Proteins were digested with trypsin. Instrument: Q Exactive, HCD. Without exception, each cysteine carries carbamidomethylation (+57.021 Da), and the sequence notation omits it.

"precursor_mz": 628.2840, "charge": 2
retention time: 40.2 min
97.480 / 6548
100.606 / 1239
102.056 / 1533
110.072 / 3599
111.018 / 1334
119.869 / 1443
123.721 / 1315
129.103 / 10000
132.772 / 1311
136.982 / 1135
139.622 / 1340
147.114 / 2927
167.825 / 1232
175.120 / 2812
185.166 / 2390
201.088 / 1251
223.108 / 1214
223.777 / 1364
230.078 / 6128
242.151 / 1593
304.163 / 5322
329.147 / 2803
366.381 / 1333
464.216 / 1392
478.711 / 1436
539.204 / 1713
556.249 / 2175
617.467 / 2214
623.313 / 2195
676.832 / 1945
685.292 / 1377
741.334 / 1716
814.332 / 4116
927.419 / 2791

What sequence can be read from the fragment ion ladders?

A precursor at m/z 628.2840 with charge 2+ means a neutral mass of 1254.553 Da.

y fragments, read from the C-terminus, starting with one water and one proton (19.018):
y1 175.120: +156.102 = R
y2 304.163: +129.043 = E
y4 556.249: +252.086 = a gap consistent with D + H
y5 685.292: +129.043 = E
y6 814.332: +129.040 = E
y7 927.419: +113.087 = L/I
Going from the last y ion to the whole peptide (MH+): 328.14 = unidentified residues

b ions, from the N-terminus, starting at a proton (1.007):
b2 230.078: +229.071 = a gap consistent with D + N
b3 329.147: +99.069 = V

Sequence with mass gaps: <gap 229.071>VLEE<gap 252.086>ER. L stands for leucine or isoleucine, which have the same mass.

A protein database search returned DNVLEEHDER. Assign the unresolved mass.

229.071 Da is DN, whose residues add up to 229.070.
252.086 Da is HD, whose residues add up to 252.086.
Whole peptide: calculated 1254.548 Da, measured 1254.553.

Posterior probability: 99%
Peak assignments: 230.078 b2; 304.163 y2; 814.332 y6; 110.072 Imm-H; 175.120 y1; 329.147 b3; 927.419 y7; 556.249 y4; 102.056 Imm-E; 464.216 y7^2; 685.292 y5